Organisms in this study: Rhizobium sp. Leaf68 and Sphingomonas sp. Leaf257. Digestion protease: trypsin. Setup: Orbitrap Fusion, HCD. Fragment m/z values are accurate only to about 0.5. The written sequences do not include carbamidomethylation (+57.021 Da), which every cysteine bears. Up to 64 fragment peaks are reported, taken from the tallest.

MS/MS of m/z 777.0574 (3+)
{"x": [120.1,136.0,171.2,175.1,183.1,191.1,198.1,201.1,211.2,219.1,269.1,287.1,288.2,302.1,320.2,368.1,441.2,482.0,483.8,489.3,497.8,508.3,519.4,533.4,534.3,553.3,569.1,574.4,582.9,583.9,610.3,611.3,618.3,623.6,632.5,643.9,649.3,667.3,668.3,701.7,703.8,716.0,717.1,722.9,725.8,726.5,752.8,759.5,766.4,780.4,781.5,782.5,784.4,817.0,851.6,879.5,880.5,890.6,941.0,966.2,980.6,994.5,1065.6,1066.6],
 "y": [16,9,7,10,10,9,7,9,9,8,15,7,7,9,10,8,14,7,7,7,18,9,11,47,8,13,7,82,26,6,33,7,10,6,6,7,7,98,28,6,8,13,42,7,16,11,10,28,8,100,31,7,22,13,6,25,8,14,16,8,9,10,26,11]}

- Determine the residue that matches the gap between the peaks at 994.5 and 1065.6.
  The match is alanine (A): gap 71.1, residue mass 71.0.

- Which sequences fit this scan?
  ADDRYYPLAVANTVLGGGFSSR
Confidence in the match: very high, 99%

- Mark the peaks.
  120.1 = immonium F; 136.0 = immonium Y; 175.1 = y1; 302.1 = b3; 441.2 = b4-NH3 or b7++; 497.8 = b8++; 533.4 = b9++; 553.3 = y5; 582.9 = b10++; 610.3 = y6; 611.3 = y6 13C; 618.3 = b11++; 649.3 = y7-H2O; 667.3 = y7; 716.0 = y15-H2O++; 717.1 = b13-H2O++; 725.8 = b13++; 766.4 = b6-H2O or b14-H2O++; 780.4 = y8; 781.5 = y8 13C; 784.4 = b6; 851.6 = b16-H2O++; 879.5 = y9; 880.5 = y9 13C; 980.6 = y10; 994.5 = b8; 1065.6 = b9; 1066.6 = b9 13C

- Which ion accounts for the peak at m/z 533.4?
  At m/z 533.4: b9++, corresponding to the first 9 residues (ADDRYYPLA), charge 2+.

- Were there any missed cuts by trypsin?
  The number of missed sites is 1: after R4.